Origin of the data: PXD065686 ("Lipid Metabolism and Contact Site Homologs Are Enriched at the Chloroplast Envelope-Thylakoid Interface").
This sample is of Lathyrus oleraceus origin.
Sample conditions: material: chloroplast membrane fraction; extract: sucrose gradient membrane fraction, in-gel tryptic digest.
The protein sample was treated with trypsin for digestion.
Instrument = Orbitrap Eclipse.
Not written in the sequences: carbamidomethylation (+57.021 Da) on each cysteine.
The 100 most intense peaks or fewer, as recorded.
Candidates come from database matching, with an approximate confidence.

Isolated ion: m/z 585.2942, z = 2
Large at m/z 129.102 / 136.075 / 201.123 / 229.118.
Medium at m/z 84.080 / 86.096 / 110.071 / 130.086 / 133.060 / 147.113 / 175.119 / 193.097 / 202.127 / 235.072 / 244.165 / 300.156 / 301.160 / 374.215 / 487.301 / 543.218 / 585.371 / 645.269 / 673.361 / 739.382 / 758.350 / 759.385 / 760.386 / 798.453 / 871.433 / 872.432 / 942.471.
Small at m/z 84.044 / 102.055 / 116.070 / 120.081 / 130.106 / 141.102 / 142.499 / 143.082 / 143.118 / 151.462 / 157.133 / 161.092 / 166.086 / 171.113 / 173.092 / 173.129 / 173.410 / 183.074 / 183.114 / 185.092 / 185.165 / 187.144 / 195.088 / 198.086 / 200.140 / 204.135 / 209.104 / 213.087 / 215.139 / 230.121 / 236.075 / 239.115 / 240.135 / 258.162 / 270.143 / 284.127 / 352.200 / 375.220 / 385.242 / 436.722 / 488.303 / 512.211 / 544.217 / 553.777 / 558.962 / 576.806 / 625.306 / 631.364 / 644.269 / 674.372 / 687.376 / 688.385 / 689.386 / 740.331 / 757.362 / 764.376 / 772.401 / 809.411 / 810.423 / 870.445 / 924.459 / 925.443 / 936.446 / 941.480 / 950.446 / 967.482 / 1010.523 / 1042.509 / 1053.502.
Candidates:
#1 VEAIITHSDAN (99%)
Precursor error: +1.2 ppm; Bonds covered: 6 of 10; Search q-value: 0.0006; Source protein: DUF7781 domain-containing protein (KIW84_040646, A0A9D5AQ22); Organism: Pisum sativum
Peak assignments: 133.060 -> y1; 543.218 -> y5; 644.269 -> y6; 757.362 -> y7; 870.445 -> y8; 941.480 -> y9; 229.118 -> b2; 300.156 -> b3; 740.331 -> y7-NH3; 924.459 -> y9-NH3; 1053.502 -> y10-NH3; 201.123 -> a2; 352.200 -> ITH internal; 84.044 -> E-H2O immonium; 86.096 -> L/I immonium; 102.055 -> E immonium; 110.071 -> H immonium; 202.127 -> a2 isotope; 230.121 -> b2 isotope; 301.160 -> b3 isotope; 544.217 -> y5 isotope